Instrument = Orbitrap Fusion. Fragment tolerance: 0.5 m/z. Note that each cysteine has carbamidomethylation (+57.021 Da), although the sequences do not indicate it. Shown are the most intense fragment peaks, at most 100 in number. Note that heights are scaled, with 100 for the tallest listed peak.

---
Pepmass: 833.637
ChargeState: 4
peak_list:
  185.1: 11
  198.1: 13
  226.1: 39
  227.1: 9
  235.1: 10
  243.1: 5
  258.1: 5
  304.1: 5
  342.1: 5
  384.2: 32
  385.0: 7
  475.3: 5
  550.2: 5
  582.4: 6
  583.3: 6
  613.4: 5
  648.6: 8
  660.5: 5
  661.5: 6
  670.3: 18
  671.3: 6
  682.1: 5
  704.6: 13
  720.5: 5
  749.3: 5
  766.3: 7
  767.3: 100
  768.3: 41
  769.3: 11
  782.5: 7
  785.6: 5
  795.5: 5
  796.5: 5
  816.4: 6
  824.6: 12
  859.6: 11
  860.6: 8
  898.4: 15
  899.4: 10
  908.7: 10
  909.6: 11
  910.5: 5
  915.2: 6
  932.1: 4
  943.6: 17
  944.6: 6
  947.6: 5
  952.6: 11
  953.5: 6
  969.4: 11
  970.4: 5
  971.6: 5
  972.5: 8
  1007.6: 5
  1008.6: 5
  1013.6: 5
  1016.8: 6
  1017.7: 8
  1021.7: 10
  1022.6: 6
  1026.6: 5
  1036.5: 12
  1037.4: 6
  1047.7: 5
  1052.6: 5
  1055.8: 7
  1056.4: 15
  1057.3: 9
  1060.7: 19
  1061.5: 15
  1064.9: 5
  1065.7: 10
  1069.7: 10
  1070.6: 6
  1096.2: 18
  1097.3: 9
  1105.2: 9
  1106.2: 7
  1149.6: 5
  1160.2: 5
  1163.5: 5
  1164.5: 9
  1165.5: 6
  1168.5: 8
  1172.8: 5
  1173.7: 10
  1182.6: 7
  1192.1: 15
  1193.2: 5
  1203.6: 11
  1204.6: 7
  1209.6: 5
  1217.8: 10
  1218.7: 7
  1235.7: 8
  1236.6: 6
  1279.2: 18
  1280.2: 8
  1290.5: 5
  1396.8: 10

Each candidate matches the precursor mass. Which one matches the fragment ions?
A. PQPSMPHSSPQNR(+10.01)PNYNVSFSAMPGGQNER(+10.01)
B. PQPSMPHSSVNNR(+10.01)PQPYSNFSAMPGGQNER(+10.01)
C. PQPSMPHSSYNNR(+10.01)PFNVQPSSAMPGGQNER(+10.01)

Selected: A, PQPSMPHSSPQNR(+10.01)PNYNVSFSAMPGGQNER(+10.01).

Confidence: 99%
Fragment assignments: {"y1": 185.1, "a2": 198.1, "b2": 226.1, "y7++": 384.2, "b9++": 475.3, "y5": 613.4, "y6": 670.3, "y6 isotope": 671.3, "y7": 767.3, "y7 isotope": 768.3, "b15-H2O++": 824.6, "y8": 898.4, "y8 isotope": 899.4, "y9": 969.4, "y9 isotope": 970.4, "b18++": 1021.7, "y28+++": 1036.5, "y10": 1056.4, "y10 isotope": 1057.3, "y21++": 1192.1, "y11": 1203.6, "y11 isotope": 1204.6, "b22++": 1217.8, "y22++": 1235.7, "y23++": 1279.2, "y12": 1290.5}